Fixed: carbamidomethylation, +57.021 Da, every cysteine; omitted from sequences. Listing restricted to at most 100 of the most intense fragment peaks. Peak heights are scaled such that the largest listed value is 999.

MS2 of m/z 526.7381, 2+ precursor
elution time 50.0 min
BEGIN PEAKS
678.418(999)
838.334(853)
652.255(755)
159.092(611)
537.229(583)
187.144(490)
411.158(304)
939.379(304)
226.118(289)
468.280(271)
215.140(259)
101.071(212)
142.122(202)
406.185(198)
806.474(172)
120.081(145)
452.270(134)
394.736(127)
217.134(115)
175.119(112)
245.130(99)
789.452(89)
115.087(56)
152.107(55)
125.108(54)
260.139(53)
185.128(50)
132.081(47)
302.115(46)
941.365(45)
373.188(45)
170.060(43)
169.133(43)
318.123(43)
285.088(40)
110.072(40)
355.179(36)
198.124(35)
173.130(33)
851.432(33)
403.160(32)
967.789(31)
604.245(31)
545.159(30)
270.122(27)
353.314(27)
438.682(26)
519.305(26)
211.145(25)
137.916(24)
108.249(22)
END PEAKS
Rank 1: LTWDMACR (confidence 99%)
Modified residues: only the fixed ones
Monoisotopic mass: 1051.4579 Da
Precursor mass error: +3.5 ppm
Explained intensity: 54%
Cleavages seen: 6 of 7
Organism: Homo sapiens
Order not fixed by the main ion series: A6-C7
Annotated peaks: 159.092: imm W | 175.119: y1 | 187.144: a2 | 215.140: b2 | 302.115: int. WD | 318.123: y2-NH3 | 403.160: int. TWD | 406.185: y3 | 411.158: y6-NH3++ | 537.229: y4 | 652.255: y5 | 838.334: y6 | 939.379: y7

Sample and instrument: The sample was obtained from Homo sapiens. Experimental condition: extract: whole proteome; method: triplex SILAC (light/medium/heavy), basic reversed-phase fractionation, Q Exactive; silac mix: light DMSO, medium lenalidomide 1 uM, heavy lenalidomide 10 uM; fraction: 08. Acquired with HCD fragmentation.